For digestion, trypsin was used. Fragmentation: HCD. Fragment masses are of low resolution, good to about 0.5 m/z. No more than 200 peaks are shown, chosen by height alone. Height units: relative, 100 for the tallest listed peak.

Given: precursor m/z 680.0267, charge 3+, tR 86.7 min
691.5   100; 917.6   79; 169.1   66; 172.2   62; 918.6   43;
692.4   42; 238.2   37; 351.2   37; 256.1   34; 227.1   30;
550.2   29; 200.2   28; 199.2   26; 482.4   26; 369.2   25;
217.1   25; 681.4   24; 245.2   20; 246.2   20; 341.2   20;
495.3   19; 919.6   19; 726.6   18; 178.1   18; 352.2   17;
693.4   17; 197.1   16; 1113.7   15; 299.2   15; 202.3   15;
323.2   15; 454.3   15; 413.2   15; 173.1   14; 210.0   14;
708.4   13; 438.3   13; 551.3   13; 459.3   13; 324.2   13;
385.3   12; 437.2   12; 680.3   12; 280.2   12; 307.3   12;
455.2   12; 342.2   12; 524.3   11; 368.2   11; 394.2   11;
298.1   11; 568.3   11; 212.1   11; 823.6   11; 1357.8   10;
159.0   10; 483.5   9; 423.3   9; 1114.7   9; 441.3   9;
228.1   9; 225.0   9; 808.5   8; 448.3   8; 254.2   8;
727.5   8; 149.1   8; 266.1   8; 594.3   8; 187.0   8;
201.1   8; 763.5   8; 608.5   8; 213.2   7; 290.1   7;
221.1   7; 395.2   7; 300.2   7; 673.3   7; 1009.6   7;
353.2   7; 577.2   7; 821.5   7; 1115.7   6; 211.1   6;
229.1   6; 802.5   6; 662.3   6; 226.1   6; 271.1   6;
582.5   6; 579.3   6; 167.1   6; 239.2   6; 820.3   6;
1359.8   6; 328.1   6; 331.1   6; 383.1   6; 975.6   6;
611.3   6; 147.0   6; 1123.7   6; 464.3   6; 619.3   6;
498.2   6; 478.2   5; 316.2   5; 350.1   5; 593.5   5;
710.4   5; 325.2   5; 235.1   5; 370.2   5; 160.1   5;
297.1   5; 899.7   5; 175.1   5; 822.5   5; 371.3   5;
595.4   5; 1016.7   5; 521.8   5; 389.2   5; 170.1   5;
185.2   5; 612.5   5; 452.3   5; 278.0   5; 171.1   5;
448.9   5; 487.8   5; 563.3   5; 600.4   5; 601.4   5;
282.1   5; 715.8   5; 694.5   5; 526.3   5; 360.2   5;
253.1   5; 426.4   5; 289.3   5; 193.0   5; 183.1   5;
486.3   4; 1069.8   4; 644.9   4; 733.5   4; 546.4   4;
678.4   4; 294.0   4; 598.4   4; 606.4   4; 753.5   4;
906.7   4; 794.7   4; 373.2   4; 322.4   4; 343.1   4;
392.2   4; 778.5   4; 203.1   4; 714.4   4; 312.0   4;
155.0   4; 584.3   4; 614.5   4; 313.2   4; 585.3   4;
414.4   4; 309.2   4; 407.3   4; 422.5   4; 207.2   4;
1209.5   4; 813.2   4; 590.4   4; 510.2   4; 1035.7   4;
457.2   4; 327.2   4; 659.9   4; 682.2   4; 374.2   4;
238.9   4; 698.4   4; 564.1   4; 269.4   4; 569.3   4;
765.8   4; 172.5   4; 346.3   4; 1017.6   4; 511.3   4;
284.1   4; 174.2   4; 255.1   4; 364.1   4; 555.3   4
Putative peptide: (+57.02)-AAPASILPFPVPEPVTSC(+57.02)K
Estimated confidence: likely, 70%
Other candidates: anything else (long shot, 30%)
Labelled peaks: 172.2 [a2], 200.2 [b2], 297.1 [b3], 307.3 [y2], 368.2 [b4], 394.2 [y3], 437.2 [b5-H2O], 454.3 [b9-H2O^2], 459.3 [y8^2], 495.3 [y4], 568.3 [b6], 569.3 [b6 iso1], 594.3 [y5], 691.5 [y6], 692.4 [y6 iso1], 778.5 [b8], 917.6 [y8], 918.6 [y8 iso1], 1016.7 [y9], 1017.6 [y9 iso1], 1113.7 [y10], 1114.7 [y10 iso1], 1357.8 [y12]